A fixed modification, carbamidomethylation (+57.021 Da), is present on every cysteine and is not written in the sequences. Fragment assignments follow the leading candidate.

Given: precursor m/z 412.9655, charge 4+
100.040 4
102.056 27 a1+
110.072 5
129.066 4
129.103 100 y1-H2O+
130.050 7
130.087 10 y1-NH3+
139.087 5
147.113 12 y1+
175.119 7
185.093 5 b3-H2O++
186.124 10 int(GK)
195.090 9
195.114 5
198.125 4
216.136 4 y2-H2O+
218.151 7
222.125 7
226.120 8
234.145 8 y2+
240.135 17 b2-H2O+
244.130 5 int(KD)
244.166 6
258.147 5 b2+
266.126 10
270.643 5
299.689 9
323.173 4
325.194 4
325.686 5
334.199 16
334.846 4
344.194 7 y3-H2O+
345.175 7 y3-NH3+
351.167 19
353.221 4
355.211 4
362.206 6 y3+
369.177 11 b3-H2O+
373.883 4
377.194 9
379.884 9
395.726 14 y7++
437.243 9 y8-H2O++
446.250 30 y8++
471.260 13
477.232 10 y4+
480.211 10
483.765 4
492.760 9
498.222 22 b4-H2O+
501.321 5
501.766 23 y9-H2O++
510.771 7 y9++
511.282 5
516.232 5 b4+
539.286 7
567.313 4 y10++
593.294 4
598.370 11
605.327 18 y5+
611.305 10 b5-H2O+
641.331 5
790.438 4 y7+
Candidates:
1. EKEELETGKKDQSK: 99%
Formula: C68H117N19O28 | Theoretical neutral mass: 1647.8315 Da | Mass error: +0.8 ppm | Order not fixed by the main ion series: E1-K2, G8-K9

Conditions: The sample is from Homo sapiens. Sample details: material: cell line; strain: PEO1. The proteins had been digested by trypsin. Peptides were fragmented with HCD.